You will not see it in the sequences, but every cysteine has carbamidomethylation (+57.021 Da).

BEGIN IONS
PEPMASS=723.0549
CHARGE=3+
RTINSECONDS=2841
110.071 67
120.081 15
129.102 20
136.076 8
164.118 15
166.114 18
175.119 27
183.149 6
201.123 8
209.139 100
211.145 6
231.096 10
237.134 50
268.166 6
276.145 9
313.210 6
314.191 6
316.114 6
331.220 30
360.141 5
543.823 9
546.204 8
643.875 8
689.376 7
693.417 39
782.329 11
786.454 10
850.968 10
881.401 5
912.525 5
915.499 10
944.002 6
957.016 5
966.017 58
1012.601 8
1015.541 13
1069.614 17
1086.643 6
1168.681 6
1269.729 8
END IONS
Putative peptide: HVTEEADVTVGPLIFLDRR
Est. probability: 0.99
Monoisotopic mass: 2166.1433 Da
Intensity explained: 89%
Bond coverage: 10 of 18
Fragment annotation: a2 209.139 | imm. H 110.071 | y17^2 966.017 | b2 237.134 | y12^2 693.417 | y2 331.220 | y1 175.119 | y2^2 166.114 | y9-17 1069.614 | imm. F 120.081 | y18^2 1015.541 | b7 782.329 | y14^2 786.454 | y15^2 850.968 | y16^2 915.499 | internal TE 231.096 | y9^2 543.823 | y11-17 1269.729 | y8-17 1012.601 | y11^2 643.875 | internal VT 201.123 | y5-17 689.376 | y2-17 314.191 | y9 1086.643 | internal EAD 316.114 | internal PL-28 183.149 | y2-18 313.210 | y10-17 1168.681 | internal PL 211.145 | internal GPL 268.166 | b8 881.401 | y17-18^2 957.016 | internal TEE 360.141

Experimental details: Recorded for this sample: run type: standard. Method used for fragmentation: HCD. These are synthetic peptides, not a digest.